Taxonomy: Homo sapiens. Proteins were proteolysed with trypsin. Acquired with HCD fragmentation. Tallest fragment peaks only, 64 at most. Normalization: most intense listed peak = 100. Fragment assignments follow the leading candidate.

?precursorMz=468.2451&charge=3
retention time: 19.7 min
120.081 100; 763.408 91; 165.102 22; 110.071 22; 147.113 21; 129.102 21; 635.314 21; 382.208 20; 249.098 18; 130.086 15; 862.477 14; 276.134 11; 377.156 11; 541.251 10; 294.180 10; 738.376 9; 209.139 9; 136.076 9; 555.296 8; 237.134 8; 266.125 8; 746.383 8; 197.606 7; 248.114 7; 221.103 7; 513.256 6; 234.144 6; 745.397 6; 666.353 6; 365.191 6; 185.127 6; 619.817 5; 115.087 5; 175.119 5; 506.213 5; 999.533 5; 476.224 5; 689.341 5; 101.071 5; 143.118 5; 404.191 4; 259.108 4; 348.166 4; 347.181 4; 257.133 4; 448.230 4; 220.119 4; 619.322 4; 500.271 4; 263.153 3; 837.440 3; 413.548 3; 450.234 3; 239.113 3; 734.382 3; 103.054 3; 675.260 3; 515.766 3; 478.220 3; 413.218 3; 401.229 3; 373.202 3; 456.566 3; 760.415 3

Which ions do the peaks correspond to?
101.071 is imm(Q), 110.071 is imm(H), 120.081 is imm(F), 129.102 is y1-18, 130.086 is y1-17, 147.113 is y1, 209.139 is int HV-28, 234.144 is y2, 237.134 is int HV, 259.108 is b2-17, 266.125 is int QH, 276.134 is b2, 365.191 is int QHV, 373.202 is y6-18(2+), 382.208 is y6(2+), 401.229 is int PFR, 404.191 is b3, 500.271 is y8(2+), 513.256 is a4, 541.251 is b4, 555.296 is y9-18(2+), 619.322 is y10-18(2+), 666.353 is y5, 745.397 is y6-18, 746.383 is y6-17, 763.408 is y6, 862.477 is y7, 999.533 is y8

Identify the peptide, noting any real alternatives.
- FQQHVPFRESK (99%)

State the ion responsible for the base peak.
m/z 120.081 = imm(F); the immonium ion of phenylalanine.

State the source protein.
Kinesin-like protein KIF20B (KIF20B, Q96Q89), residues 425 to 435.

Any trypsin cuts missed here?
1 left uncut: after R8.

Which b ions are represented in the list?
b2, b3 and b4.